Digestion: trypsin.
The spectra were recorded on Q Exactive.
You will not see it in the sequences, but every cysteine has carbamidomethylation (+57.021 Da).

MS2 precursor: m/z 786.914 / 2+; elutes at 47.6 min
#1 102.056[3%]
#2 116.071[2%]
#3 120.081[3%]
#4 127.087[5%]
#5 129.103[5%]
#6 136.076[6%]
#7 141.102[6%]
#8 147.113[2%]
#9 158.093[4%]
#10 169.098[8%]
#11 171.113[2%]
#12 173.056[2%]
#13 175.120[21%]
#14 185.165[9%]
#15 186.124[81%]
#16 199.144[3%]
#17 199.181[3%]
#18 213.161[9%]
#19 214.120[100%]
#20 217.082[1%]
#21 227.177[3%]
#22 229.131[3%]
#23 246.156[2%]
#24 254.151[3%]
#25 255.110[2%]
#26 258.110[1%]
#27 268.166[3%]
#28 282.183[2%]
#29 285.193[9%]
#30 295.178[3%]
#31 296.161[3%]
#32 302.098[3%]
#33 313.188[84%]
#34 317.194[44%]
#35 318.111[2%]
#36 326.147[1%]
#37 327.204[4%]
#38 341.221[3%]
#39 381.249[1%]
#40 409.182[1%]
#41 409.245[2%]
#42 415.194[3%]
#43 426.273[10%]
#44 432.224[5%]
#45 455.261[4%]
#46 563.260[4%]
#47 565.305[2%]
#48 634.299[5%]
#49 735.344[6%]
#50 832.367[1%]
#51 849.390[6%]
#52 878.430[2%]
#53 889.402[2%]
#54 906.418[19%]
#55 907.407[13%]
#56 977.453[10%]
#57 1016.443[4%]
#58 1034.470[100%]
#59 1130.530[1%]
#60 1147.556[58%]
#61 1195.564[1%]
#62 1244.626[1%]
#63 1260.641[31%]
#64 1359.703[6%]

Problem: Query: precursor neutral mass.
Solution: Mass (neutral) 1571.813 Da, computed as (m/z − 1.00728) × 2.

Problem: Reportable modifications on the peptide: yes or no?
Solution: No, none to report.

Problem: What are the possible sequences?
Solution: NVVILGAGNTAMDAAR
Reliability: almost certain

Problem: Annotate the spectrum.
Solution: 158.093 -> y1-NH3+; 171.113 -> int. LG; 175.120 -> y1+; 185.165 -> int. VI-CO; 186.124 -> a2+; 199.144 -> int. VV; 199.181 -> int. IL-CO; 213.161 -> int. VI; 214.120 -> b2+; 227.177 -> int. IL; 229.131 -> y2-NH3+; 246.156 -> y2+; 258.110 -> int. DAA; 285.193 -> a3+; 295.178 -> b3-H2O+; 296.161 -> b3-NH3+; 313.188 -> b3+; 317.194 -> y3+; 318.111 -> int. AMD; 409.245 -> b4-NH3+; 415.194 -> y4-NH3+; 426.273 -> b4+; 432.224 -> y4+; 563.260 -> y5+; 634.299 -> y6+; 735.344 -> y7+; 832.367 -> y8-NH3+; 849.390 -> y8+; 906.418 -> y9+; 977.453 -> y10+; 1034.470 -> y11+; 1130.530 -> y12-NH3+; 1147.556 -> y12+; 1260.641 -> y13+; 1359.703 -> y14+

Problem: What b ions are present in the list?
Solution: b2, b3 and b4.

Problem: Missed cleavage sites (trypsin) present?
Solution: No.

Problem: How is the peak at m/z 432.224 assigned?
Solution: m/z 432.224 is labelled y4+, which refers to the last 4 residues (DAAR), charge 1+.

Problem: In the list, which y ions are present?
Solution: y1, y2, y3, y4, y5, y6, y7, y8, y9, y10, y11, y12, y13 and y14.